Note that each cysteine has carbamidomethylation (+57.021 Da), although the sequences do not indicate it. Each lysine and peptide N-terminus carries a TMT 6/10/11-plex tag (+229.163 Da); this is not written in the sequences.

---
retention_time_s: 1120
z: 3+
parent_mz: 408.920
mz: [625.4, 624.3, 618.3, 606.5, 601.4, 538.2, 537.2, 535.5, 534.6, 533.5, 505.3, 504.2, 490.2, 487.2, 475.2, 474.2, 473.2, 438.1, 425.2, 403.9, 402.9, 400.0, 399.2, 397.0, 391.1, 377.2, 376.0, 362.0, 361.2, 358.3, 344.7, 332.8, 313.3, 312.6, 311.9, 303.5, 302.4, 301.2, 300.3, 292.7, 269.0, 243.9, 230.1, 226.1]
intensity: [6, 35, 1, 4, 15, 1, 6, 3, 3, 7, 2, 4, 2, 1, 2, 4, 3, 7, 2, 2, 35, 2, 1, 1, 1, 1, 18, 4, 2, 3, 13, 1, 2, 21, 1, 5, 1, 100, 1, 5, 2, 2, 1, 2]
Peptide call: AHVSPQK
Confidence: secure
Matched intensity: 79%
Peak identities: 301.2 -> b1; 312.6 -> b4^2+; 344.7 -> y4^2+; 361.2 -> b5^2+; 376.0 -> y1; 377.2 -> y1 isotope; 402.9 -> precursor-18^3+; 438.1 -> b2; 504.2 -> y2; 537.2 -> b3; 538.2 -> b3 isotope; 601.4 -> y3; 624.3 -> b4; 625.4 -> b4 isotope

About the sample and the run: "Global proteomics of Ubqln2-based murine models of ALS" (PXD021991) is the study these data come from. The study's record names Homo sapiens and Mus musculus. Recorded for this sample: material: hippocampus; tmt channels: Ubqln2 knockout and wild type littermates mixed; method: TMT10-plex SPS-MS3, Orbitrap Fusion; fraction: 8. Digest: trypsin. MS2 fragmentation method: CID. Low-resolution MS/MS; allow 0.5 m/z on fragment masses.